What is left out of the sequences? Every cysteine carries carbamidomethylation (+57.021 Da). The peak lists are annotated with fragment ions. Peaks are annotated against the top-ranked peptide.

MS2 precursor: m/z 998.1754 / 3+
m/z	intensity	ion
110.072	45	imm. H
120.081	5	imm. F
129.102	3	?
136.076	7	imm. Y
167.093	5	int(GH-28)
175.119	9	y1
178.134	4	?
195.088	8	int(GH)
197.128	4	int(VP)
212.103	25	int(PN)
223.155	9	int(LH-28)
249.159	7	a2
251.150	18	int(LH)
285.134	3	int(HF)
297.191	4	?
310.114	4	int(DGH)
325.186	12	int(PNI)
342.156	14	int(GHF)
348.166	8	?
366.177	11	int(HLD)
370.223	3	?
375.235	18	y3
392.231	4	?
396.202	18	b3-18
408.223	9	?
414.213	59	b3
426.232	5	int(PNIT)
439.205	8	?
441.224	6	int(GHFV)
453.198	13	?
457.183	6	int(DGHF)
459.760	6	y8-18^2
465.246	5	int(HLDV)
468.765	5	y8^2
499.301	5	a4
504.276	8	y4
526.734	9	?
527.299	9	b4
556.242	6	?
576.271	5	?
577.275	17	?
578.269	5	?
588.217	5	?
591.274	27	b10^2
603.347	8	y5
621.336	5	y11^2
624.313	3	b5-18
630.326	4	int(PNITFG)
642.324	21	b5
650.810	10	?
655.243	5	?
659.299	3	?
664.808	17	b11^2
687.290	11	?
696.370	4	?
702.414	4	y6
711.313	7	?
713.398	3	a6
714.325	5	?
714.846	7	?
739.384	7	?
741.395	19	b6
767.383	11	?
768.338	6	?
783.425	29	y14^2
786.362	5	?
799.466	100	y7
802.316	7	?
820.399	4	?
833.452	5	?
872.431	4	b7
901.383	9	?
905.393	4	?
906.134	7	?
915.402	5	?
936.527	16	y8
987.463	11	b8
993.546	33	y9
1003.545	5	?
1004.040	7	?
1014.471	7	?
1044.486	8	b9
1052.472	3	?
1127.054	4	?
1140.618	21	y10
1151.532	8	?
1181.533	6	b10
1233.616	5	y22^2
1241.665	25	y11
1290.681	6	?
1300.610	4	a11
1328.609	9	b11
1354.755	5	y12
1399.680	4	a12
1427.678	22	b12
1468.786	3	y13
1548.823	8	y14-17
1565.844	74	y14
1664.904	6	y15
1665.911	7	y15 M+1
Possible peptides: {"YLHLDVMDGHFVPNITFGHPVVESLR": "high, 99%"}
Modified residues: none
Theoretical neutral mass: 2991.5065 Da
Precursor mass error: -0.7 ppm
Cleavages seen: 22 of 25

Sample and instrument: The sample is from Homo sapiens. Fragmentation type: HCD.